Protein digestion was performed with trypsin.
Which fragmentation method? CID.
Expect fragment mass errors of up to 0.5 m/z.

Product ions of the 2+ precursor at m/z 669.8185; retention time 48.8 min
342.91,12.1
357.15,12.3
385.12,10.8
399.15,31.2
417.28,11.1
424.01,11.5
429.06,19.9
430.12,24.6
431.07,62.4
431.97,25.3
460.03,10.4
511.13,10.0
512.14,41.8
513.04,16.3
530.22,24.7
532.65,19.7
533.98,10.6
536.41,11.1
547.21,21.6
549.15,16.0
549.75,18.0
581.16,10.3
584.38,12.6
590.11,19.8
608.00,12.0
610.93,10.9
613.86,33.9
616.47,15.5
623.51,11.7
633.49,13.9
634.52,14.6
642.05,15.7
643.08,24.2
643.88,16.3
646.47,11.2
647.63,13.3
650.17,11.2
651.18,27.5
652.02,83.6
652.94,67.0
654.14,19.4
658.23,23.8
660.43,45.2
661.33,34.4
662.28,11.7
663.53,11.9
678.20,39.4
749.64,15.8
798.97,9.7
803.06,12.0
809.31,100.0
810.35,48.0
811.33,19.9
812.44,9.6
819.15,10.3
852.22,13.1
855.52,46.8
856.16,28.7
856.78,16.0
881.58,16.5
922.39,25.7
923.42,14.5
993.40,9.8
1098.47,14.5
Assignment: ESEAIMMDVVSK (0.99)
Modifications: none | Error: +1.3 ppm | Cleavages seen: 5 of 11 | Order taken from the database: E1-E3, D8-K12
Marked peaks: 547.21 (y5), 678.20 (y6), 809.31 (y7), 922.39 (y8), 993.40 (y9), 530.22 (b5), 399.15 (b4-H2O), 512.14 (b5-H2O), 660.43 (parent-H2O 2+), 513.04 (b5-H2O M+1), 810.35 (y7 M+1), 923.42 (y8 M+1)